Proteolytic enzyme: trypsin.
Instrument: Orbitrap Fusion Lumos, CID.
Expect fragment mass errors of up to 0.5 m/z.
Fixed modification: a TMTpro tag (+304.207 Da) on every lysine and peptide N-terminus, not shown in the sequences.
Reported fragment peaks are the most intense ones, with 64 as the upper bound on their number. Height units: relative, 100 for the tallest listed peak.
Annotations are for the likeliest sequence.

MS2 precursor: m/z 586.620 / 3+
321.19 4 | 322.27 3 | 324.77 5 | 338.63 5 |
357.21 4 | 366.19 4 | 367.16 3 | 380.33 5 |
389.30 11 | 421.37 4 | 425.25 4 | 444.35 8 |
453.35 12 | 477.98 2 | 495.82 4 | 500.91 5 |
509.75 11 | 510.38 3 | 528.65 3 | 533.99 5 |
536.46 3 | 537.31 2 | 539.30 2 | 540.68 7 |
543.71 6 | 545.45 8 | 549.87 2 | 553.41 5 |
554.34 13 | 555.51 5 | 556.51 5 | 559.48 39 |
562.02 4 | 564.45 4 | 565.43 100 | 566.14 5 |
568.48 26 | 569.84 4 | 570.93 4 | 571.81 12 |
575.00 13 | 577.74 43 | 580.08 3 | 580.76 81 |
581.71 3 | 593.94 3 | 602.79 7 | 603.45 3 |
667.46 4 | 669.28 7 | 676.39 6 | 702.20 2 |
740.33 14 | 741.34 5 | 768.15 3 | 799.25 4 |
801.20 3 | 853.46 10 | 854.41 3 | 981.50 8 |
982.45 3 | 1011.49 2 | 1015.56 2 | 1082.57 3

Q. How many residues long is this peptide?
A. It contains 12 residues.

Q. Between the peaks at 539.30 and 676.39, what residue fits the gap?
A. Gap 137.09: histidine (H), residue mass 137.06.

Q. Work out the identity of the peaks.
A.
425.25: y_3
554.34: y_4
669.28: y_5
740.33: y_6
853.46: y_7
981.50: y_8
1082.57: y_9
539.30: b_2
676.39: b_3
389.30: b_4^2
453.35: b_5^2
509.75: b_6^2
545.45: b_7^2
602.79: b_8^2
667.46: b_9^2
321.19: y_2-NH3
444.35: b_5-H2O^2
580.76: prec-H2O^3
555.51: y_4 13C
741.34: y_6 13C
854.41: y_7 13C
982.45: y_8 13C

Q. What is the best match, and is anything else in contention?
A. SM[Oxidation]HTQLADESYR (confidence 0.99)

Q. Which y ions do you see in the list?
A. y3, y4, y5, y6, y7, y8 and y9.

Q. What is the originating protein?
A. GM14617p (Mccc1, Q9V9T5), residues 64 to 75.

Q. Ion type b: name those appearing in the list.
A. b2, b3, b4, b5, b6, b7, b8 and b9.